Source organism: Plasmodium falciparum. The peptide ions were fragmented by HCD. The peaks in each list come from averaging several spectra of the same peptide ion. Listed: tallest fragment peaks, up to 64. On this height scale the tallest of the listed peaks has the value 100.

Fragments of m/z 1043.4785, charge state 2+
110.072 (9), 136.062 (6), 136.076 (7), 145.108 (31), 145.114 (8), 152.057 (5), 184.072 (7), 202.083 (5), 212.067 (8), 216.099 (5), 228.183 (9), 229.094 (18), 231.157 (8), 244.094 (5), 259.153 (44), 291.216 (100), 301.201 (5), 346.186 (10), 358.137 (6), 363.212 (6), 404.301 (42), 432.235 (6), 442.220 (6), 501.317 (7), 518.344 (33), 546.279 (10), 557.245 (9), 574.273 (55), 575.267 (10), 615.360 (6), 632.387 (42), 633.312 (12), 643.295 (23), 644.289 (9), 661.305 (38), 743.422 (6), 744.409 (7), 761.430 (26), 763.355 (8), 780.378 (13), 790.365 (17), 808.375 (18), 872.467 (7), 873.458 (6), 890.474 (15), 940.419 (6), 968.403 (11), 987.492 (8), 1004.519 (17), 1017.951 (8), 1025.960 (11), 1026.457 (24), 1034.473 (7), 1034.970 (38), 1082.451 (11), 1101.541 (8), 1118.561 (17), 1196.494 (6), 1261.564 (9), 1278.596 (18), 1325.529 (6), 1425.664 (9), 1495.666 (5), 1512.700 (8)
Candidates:
#1 (itraq4)-NSNNSFC(cam)NNEENNLK(itraq4): 0.99
Formula: C78[13C]6H132N26[15N]2O32S; Monoisotopic mass: 2084.9425 Da; Share of listed intensity explained: 88%; Backbone bonds with an ion: 13 of 14
Fragment annotation:
145.108 whole tag
184.072 internal SN-H2O
202.083 internal SN
216.099 internal NE-CO
229.094 internal NN
231.157 a1+
244.094 internal NE
259.153 b1+
291.216 y1+
346.186 b2+
358.137 internal NNE
404.301 y2+
432.235 a3+
442.220 b3-H2O+
501.317 y3-NH3+
518.344 y3+
546.279 a4+
557.245 b4-NH3+
574.273 b4+
575.267 b4+ iso1
615.360 y4-NH3+
632.387 y4+
633.312 a5+
643.295 b5-H2O+
644.289 b5-H2O+ iso1
661.305 b5+
743.422 y5-H2O+
744.409 y5-NH3+
761.430 y5+
780.378 a6+
790.365 b6-H2O+
808.375 b6+
872.467 y6-H2O+
873.458 y6-H2O+ iso1
890.474 y6+
940.419 a7+
968.403 b7+
987.492 y7-NH3+
1004.519 y7+
1034.473 p-H2O++
1034.970 p-NH3++
1082.451 b8+
1101.541 y8-NH3+
1118.561 y8+
1196.494 b9+
1261.564 y9-NH3+
1278.596 y9+
1325.529 b10+
1425.664 y10+
1495.666 y11-NH3+
1512.700 y11+